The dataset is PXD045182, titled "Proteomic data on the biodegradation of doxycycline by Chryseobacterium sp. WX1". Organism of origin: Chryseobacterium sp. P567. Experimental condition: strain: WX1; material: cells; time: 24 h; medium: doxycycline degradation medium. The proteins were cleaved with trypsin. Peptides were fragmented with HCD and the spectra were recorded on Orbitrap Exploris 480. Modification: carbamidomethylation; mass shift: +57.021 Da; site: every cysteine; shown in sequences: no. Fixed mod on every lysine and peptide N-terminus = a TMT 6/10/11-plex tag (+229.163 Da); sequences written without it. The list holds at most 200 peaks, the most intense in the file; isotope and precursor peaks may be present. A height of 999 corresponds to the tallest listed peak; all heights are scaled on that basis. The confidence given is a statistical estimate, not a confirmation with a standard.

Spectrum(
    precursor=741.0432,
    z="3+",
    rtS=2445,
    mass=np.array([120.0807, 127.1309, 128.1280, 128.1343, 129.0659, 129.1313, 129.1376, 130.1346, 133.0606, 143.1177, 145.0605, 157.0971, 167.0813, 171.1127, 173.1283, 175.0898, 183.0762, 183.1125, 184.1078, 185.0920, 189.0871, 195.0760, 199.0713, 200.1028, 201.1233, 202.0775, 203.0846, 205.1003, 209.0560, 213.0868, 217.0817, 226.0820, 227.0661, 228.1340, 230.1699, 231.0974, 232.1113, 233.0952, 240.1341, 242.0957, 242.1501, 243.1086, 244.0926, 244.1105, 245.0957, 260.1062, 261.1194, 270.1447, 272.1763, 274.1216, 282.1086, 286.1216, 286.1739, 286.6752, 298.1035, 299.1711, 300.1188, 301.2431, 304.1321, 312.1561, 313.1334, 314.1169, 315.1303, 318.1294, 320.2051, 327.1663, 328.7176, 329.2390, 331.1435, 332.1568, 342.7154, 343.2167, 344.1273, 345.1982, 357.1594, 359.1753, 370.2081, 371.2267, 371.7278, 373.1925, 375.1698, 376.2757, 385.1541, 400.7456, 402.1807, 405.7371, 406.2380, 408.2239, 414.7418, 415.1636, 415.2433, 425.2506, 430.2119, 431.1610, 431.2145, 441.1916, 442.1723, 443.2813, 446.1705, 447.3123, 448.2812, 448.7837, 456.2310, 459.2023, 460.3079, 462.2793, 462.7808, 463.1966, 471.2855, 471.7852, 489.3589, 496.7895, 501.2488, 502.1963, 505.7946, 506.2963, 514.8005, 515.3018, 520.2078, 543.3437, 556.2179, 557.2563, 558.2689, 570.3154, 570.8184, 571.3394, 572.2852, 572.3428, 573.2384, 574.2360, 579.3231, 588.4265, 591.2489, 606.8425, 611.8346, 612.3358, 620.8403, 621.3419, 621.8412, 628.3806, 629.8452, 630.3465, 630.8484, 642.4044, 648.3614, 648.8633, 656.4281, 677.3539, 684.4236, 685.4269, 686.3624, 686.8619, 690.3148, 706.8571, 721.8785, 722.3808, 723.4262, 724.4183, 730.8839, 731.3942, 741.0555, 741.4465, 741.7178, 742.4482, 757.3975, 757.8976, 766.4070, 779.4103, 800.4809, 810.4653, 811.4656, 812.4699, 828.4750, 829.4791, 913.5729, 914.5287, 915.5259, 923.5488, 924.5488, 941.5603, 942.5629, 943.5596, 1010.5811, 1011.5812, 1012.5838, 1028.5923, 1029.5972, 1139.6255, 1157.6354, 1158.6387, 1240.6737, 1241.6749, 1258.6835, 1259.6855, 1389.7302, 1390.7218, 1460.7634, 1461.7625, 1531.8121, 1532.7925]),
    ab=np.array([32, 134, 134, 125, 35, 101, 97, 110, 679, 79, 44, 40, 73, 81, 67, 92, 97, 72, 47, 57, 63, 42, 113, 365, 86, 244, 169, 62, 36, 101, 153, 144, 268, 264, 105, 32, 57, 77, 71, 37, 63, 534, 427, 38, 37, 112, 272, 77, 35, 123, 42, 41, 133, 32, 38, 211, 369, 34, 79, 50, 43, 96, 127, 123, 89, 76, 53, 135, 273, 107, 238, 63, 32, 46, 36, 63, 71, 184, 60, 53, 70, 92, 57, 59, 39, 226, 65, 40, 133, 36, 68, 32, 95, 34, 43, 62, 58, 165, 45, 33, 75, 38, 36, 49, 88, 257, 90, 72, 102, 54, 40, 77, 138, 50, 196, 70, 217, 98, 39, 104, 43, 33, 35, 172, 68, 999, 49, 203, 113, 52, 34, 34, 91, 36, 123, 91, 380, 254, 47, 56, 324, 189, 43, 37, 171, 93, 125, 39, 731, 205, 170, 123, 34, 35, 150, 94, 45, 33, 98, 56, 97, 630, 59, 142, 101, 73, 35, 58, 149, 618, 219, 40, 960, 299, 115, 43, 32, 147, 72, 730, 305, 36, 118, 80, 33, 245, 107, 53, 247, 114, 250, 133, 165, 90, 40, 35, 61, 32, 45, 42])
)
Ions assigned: 133.0606 = y1, 261.1194 = y2, 332.1568 = y3, 463.1966 = y4, 591.2489 = y5, 329.2390 = b1, 443.2813 = b2, 571.3394 = b3, 684.4236 = b4, 828.4750 = b6, 941.5603 = b7, 1028.5923 = b8, 1157.6354 = b9, 1258.6835 = b10, 1389.7302 = b11, 1460.7634 = b12, 243.1086 = y2-H2O, 244.0926 = y2-NH3, 315.1303 = y3-NH3, 446.1705 = y4-NH3, 724.4183 = b5-NH3, 810.4653 = b6-H2O, 923.5488 = b7-H2O, 1010.5811 = b8-H2O, 1139.6255 = b9-H2O, 1240.6737 = b10-H2O, 301.2431 = a1, 543.3437 = a3, 656.4281 = a4, 800.4809 = a6, 143.1177 = internal IG-CO, 145.0605 = internal GS, 171.1127 = internal IG, 173.1283 = internal SL-CO, 175.0898 = internal MA-CO, 183.1125 = internal SL-H2O, 189.0871 = internal SE-CO, 199.0713 = internal SE-H2O, 200.1028 = internal AQ, 201.1233 = internal SL, 203.0846 = internal MA, 205.1003 = internal TM-CO, 213.0868 = internal ET-H2O, 217.0817 = internal SE, 228.1340 = internal VQ, 231.0974 = internal ET, 232.1113 = internal QM-CO, 233.0952 = internal TM, 242.1501 = internal QI, 260.1062 = internal QM, 274.1216 = internal MAA, 286.1216 = internal TMA-H2O, 299.1711 = internal QIG, 300.1188 = internal SET-H2O, 304.1321 = internal TMA, 318.1294 = internal SET, 331.1435 = internal QMA, 359.1753 = internal VQM, 370.2081 = internal AAVQ, 371.2267 = internal IGSL, 373.1925 = internal MAAV, 375.1698 = internal TMAA, 430.2119 = internal AVQM, 431.2145 = internal LSET, 459.2023 = internal QMAQ, 230.1699 = intact tag, 127.1309 = tag reporter, 128.1280 = tag reporter, 128.1343 = tag reporter, 129.1313 = tag reporter, 129.1376 = tag reporter, 130.1346 = tag reporter, 244.1105 = y2-H2O iso1, 245.0957 = y2-NH3 iso1, 572.3428 = b3 iso1, 685.4269 = b4 iso1, 811.4656 = b6-H2O iso1, 812.4699 = b6-H2O iso2, 829.4791 = b6 iso1, 924.5488 = b7-H2O iso1, 942.5629 = b7 iso1, 943.5596 = b7 iso2, 1011.5812 = b8-H2O iso1, 1012.5838 = b8-H2O iso2, 1029.5972 = b8 iso1, 1158.6387 = b9 iso1, 1241.6749 = b10-H2O iso1, 1259.6855 = b10 iso1, 1390.7218 = b11 iso1, 1461.7625 = b12 iso1
Proposed sequence: VNQIGSLSETMAAVQMAQN, probability 99%
Molecular formula: C89[13C]4H158N25[15N]O32S2
Calculated monoisotopic mass: 2220.1081 Da
Error: -0.2 ppm
Matched intensity: 61%
Bond coverage: 16 of 18
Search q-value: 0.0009
Observed mass: 2220.108 Da
Cleavage: one end was not made by the enzyme
Residues whose order the peaks leave open: G5-S6, A13-V14